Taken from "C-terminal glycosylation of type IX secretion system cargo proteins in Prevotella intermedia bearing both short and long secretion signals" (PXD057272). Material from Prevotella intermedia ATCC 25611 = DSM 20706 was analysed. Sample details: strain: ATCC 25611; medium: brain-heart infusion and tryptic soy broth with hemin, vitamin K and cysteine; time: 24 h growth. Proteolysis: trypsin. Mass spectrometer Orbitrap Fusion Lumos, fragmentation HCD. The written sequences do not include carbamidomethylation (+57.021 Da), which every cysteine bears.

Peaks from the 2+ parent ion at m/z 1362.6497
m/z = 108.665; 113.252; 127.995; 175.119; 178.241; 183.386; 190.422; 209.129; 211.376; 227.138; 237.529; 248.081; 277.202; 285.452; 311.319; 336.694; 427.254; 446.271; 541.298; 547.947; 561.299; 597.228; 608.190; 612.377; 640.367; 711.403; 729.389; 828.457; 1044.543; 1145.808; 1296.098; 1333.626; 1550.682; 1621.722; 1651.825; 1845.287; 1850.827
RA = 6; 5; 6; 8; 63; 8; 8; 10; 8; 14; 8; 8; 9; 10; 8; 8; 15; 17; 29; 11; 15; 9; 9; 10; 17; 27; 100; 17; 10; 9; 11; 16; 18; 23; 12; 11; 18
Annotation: y1+ at 175.119, b2-H2O+ at 209.129, b2+ at 227.138, b4+ at 427.254, y4+ at 446.271, b6+ at 541.298, y5+ at 561.299, b7+ at 640.367, b8+ at 711.403, y7+ at 729.389, y8+ at 828.457, y12+ at 1333.626, y14+ at 1550.682, y15+ at 1621.722, y17+ at 1850.827
Call: (ac)-LALSGGVAYTQAGCNFEDVPADLSAR
Reliability: 90%
Modifications: acetylation on the N-terminus
Elemental formula: C117H182N32O41S
Monoisotopic mass: 2723.2861 Da
Matched intensity: 58%
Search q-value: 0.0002
Precursor neutral mass: 2723.285 Da
Order taken from the database: L1-A2, L3-S4, T10-Q11, G13-C14, N15-D18, P20-A21, L23-A25